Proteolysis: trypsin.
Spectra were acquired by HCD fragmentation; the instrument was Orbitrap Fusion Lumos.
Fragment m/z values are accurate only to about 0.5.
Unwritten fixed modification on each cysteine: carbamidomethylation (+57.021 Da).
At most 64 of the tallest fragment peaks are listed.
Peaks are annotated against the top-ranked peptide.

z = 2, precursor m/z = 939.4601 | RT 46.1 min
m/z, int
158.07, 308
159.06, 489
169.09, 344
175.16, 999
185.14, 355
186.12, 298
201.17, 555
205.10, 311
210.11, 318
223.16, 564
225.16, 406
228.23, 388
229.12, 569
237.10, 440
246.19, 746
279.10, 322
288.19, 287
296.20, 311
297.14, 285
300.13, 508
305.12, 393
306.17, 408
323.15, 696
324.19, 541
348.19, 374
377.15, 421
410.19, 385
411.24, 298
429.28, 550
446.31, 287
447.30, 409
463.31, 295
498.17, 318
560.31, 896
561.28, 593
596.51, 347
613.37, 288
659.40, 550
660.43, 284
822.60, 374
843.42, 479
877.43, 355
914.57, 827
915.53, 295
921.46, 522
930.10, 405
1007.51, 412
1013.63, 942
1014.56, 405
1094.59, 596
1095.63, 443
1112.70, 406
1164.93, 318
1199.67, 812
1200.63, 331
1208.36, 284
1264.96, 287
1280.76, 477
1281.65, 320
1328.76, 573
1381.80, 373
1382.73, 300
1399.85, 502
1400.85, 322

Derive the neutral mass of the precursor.
Using (m/z − 1.00728) × 2, the mass is 1876.906 Da.

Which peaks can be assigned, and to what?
{"175.16": "y1 +R", "613.37": "y5", "843.42": "y7 +TE", "914.57": "y8 +A", "1013.63": "y9 +V", "1112.70": "y10 +V", "1199.67": "y11 +S", "1328.76": "y12 +E", "1399.85": "y13 +A", "348.19": "b3 +SYP", "223.16": "a2", "915.53": "y8 isotope", "1014.56": "y9 isotope", "1200.63": "y11 isotope", "1400.85": "y13 isotope"}

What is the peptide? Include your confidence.
SYPMAESVVATESTIHR
Probability: 98%
Close rivals: none in contention

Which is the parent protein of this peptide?
Hypoxanthine-guanine phosphoribosyltransferase, putative (Tb10.70.6660, Q38CA1), residues 26 to 42.

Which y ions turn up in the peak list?
y1, y5, y7, y8, y9, y10, y11, y12 and y13.

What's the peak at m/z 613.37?
Identity of m/z 613.37: y5 - the last 5 residues (STIHR), charge 1+.

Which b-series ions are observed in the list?
b3.